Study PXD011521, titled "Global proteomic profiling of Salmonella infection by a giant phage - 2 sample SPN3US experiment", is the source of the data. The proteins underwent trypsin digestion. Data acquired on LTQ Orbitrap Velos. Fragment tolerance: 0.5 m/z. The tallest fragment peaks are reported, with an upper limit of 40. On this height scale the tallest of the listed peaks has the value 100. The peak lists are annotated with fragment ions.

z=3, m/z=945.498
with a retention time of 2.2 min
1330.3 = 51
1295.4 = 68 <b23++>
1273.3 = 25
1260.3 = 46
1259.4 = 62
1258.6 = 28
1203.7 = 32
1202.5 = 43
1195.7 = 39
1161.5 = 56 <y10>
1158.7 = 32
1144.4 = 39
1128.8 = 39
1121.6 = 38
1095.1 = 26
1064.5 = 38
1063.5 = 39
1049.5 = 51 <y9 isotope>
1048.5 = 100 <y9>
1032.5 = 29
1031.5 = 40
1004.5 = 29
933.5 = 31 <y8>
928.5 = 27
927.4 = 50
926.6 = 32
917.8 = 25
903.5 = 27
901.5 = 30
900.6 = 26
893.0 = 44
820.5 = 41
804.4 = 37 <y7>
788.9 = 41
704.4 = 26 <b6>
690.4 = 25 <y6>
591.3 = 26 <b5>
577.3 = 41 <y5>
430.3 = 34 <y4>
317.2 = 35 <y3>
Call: LKDM[Dioxidation]ALEDVLIITGELDENLFLAAR
Assignment confidence: 80%